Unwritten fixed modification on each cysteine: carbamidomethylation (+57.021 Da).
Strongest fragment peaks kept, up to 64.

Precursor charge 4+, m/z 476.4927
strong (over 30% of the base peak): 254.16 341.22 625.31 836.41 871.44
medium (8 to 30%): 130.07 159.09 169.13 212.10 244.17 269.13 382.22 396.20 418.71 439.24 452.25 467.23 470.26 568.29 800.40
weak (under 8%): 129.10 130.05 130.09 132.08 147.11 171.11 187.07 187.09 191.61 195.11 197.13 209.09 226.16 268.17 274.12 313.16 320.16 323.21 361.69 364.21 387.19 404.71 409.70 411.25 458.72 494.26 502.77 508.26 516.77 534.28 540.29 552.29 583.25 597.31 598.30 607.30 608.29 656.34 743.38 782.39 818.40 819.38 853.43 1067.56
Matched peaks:
ion	m/z
y1+ +K	147.11
y2+ +P	244.17
y3+ +P	341.22
y3++	171.11
y4+ +E	470.26
y5+ +W	656.34
y6+ +S	743.38
y7+ +G	800.40
y8+ +A	871.44
y10+ +PV	1067.56
y10++	534.28
b2+ +RP	254.16
b3+ +Q	382.22
b3++	191.61
b4+ +G	439.24
b5+ +E	568.29
b6+ +G	625.31
b6++	313.16
b7++ +P	361.69
b8+ +N	836.41
b8++	418.71
b9++ +P	467.23
b10++ +V	516.77
b11++ +A	552.29
y1-H2O+	129.10
y1-NH3+	130.09
y2-H2O+	226.16
y3-H2O+	323.21
y4-H2O+	452.25
y5-NH3++	320.16
y7-H2O+	782.39
y8-H2O+	853.43
b3-H2O+	364.21
b6-H2O+	607.30
b8-H2O+	818.40
b8-NH3+	819.38
b8-H2O++	409.70
b9-NH3++	458.72
b10-NH3++	508.26
a4+	411.25
a5+	540.29
a6+	597.31
internal PV-CO	169.13
internal GE	187.07
internal PP	195.11
internal PV	197.13
internal PN	212.10
internal PVA	268.17
internal GPN	269.13
internal SW	274.12
internal PVAGSW	598.30
W immonium	159.09
Best match: RPQGEGPNPVAGSWEPPK
ID confidence: 0.99
Other possibilities: n/a
Error: +1.7 ppm
Bond coverage: 16 of 17
Species: Homo sapiens
Order not shown by the fragments: R1-P2

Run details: Sample origin: Homo sapiens. The protease here was trypsin. Fragmentation: HCD.